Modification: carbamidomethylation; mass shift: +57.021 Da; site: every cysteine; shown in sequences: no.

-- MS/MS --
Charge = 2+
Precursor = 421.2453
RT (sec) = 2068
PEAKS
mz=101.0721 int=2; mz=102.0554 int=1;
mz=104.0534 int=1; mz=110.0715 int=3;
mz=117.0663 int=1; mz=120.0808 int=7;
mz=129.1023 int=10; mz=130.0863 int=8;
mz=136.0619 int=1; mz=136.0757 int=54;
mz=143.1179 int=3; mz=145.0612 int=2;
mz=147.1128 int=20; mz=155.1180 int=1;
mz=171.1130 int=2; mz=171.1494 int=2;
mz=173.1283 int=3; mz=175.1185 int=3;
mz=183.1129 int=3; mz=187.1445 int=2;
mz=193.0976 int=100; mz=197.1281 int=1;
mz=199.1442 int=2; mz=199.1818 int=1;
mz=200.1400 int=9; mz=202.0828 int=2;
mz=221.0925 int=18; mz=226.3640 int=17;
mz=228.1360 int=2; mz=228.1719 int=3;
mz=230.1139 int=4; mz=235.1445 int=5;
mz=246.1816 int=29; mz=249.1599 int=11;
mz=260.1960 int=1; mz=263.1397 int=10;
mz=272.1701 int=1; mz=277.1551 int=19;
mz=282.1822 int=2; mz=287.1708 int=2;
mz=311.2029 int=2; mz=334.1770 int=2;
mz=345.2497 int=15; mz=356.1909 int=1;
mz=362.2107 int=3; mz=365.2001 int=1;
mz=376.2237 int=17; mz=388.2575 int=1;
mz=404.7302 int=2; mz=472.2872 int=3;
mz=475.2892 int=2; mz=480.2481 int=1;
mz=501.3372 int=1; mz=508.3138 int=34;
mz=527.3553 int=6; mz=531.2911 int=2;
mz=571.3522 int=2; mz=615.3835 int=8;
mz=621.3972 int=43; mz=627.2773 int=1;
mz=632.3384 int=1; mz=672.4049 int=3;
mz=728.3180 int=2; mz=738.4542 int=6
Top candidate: GYIYVVK, confident, 99%
PTMs: none
Precursor mass error: +1.8 ppm
Share of listed intensity explained: 78%
Bonds covered: 5 of 6
Observed mass: 840.476 Da
Residues the ladder does not order: G1-Y2
Identified fragments: 147.1128 (y_1), 246.1816 (y_2), 345.2497 (y_3), 508.3138 (y_4), 621.3972 (y_5), 311.2029 (y_5++), 221.0925 (b_2), 334.1770 (b_3), 129.1023 (y_1-H2O), 130.0863 (y_1-NH3), 228.1719 (y_2-H2O), 193.0976 (a_2), 171.1494 (int. VV-CO), 199.1442 (int. VV), 235.1445 (int. YV-CO), 249.1599 (int. YI-CO), 263.1397 (int. YV), 277.1551 (int. YI), 362.2107 (int. YVV), 376.2237 (int. IYV), 475.2892 (int. IYVV), 136.0757 (immonium Y)

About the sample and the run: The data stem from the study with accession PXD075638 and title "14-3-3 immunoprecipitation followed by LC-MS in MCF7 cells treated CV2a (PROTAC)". The biological material was derived from Homo sapiens. Conditions of this sample: strain: MCF7; material: cells; extract: pan-14-3-3 immunoprecipitation. Proteins were proteolysed with trypsin. Fragmentation by HCD; spectra measured on Orbitrap Exploris 480.